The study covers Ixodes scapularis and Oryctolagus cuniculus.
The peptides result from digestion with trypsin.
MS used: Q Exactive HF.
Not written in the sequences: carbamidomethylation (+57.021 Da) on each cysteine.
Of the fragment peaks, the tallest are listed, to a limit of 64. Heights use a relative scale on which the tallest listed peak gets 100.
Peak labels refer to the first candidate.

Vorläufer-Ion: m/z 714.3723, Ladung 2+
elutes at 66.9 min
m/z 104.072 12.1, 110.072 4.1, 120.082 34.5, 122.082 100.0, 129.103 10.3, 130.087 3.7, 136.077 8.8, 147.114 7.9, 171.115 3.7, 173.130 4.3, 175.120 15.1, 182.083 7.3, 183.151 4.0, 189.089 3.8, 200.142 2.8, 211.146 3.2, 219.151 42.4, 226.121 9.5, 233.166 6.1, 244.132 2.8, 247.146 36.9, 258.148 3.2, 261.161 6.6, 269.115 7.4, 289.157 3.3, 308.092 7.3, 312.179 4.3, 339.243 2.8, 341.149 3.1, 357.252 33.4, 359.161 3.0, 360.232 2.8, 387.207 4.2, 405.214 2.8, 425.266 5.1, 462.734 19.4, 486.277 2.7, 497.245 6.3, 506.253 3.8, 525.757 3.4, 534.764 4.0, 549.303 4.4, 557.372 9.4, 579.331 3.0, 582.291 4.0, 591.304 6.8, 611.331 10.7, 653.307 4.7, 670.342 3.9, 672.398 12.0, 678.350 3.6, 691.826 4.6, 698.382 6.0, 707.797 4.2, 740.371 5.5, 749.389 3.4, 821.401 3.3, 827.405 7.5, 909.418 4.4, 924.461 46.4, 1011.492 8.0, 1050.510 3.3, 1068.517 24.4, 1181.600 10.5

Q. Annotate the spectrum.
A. y8 at 924.461, a2 at 219.151, b2 at 247.146, imm(F) at 120.082, y10 at 1068.517, y8 2+ at 462.734, y1 at 175.120, y5 at 611.331, y11 at 1181.600, y9 at 1011.492, y7 at 827.405, y11 2+ at 591.304, internal-FL at 261.161, y9-H2O 2+ at 497.245, internal-FL-CO at 233.166, y6 at 740.371, y3 at 425.266, y2 at 312.179, imm(H) at 110.072, y10 2+ at 534.764, y9 2+ at 506.253, internal-LG at 171.115, y10-H2O 2+ at 525.757, y10-H2O at 1050.510, internal-LGS at 258.148, internal-FLGS at 405.214, b3 at 360.232, b5-H2O at 486.277

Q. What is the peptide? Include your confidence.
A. VFLGSPSEGELHR (0.99)

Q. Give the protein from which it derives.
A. Putative pdz domain-containing protein (A0A4D5RRB9, Ixodes scapularis), residues 27 to 39 (shared; other genes: 1).